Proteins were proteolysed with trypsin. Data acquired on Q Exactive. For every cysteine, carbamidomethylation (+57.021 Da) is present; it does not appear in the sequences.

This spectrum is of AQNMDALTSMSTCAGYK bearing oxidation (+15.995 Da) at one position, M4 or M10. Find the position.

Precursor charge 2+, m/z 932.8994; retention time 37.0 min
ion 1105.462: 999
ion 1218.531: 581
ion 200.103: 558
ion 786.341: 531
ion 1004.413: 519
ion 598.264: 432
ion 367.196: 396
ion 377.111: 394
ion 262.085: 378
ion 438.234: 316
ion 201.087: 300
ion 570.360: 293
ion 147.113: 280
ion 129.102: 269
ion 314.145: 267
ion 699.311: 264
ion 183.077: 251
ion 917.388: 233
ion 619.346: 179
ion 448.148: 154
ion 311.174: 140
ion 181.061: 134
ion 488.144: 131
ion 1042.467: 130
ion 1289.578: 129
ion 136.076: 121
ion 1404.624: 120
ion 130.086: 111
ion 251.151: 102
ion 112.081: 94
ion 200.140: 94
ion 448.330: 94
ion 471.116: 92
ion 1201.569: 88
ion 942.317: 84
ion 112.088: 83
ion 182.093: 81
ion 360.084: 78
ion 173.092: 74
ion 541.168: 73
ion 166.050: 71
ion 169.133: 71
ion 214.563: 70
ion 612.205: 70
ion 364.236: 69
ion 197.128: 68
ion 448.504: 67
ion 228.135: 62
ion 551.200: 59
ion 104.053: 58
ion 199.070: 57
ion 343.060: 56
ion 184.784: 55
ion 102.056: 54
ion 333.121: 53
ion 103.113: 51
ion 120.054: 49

Site assignment: M4 (AQNM(ox)DALTSMSTCAGYK). Judged by y9 at 1004.413, y10 at 1105.462 and y11 at 1218.531, the fit is to M4 and not to M10.

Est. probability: 99%
Peak labels:
147.113: y1
367.196: y3
438.234: y4
598.264: y5
699.311: y6
786.341: y7
917.388: y8
1004.413: y9
1105.462: y10
1218.531: y11
1289.578: y12
1404.624: y13
200.103: b2
314.145: b3
129.102: y1-18
130.086: y1-17
182.093: b2-18
183.077: b2-17
262.085: NM(ox) internal
333.121: TCA internal
377.111: NM(ox)D internal
448.148: NM(ox)DA internal
104.053: immonium M
136.076: immonium Y